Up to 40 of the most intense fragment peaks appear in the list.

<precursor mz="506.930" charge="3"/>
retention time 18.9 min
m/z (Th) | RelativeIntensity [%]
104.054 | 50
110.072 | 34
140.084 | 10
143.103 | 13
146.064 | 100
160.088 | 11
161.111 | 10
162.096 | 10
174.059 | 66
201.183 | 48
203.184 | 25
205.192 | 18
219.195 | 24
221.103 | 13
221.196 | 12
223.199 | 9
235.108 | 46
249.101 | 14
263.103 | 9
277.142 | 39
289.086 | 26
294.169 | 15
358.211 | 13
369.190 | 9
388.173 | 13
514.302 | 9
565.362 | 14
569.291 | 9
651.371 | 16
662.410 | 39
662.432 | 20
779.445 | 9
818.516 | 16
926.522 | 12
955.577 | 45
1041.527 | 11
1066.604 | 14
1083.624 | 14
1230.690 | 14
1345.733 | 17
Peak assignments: y3 (565.362), y4 (662.410), y5 (818.516), y6 (955.577), y7 (1083.624), y8 (1230.690), y9 (1345.733), b1 (174.059), b2 (289.086), y7-NH3 (1066.604), a1 (146.064), DF-CO internal (235.108), DF internal (263.103), HR internal (294.169), immonium M (104.054), immonium H (110.072)
Proposed sequence: [+42.0106]-MDFQHRPGGK[+304.2054], 99%
Mods: acetylation on the N-terminus and an iTRAQ 8-plex tag on K10 | Molecular formula: C59[13C]7H103N20[15N]O18S | Calculated monoisotopic mass: 1517.7716 Da | Share of listed intensity explained: 58% | Protein: Matrin-type domain-containing protein (SF3A2, A0ABI8AS73) | Location: 1-10 | Taxon: Felis catus | Observed mass: 1517.768 Da | Order not fixed by the main ion series: G8-K10

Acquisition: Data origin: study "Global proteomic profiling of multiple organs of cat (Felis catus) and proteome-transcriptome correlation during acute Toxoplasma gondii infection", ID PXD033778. The sample was sourced from Felis catus. The sample: time: 7 days post-infection. Peptides were generated by digestion with trypsin. Instrument | TripleTOF 5600.